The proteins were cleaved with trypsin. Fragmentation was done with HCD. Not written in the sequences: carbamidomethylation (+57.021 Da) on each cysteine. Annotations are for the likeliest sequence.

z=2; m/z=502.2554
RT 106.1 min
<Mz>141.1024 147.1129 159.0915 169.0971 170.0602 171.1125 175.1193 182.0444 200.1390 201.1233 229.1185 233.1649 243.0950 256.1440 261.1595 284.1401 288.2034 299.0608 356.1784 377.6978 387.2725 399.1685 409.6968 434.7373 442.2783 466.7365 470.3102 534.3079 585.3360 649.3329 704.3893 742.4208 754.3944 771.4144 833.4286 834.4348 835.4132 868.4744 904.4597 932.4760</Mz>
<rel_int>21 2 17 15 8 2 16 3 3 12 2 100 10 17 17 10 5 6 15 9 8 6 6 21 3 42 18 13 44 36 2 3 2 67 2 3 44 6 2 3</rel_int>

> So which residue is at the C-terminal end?
Arginine, i.e. R.

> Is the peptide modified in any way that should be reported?
Yes, the peptide is modified: oxidation on M5.

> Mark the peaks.
y1 +R (175.12); y2 +L (288.20); y3 +V (387.27); y4 +M(ox) (534.31); y5 +D (649.33); y6 +W (835.41); y7++ +P (466.74); b2 +AP (169.10); y4-CH4SO (470.31); y5-CH4SO (585.34); y6-CH4SO (771.41); y6-NH3++ (409.70); y7-CH4SO (868.47); y7-CH4SO++ (434.74); a2 (141.10); internal PWD (399.17); Imm-W (159.09)

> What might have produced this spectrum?
APWDM(ox)VLR (prob. 0.99)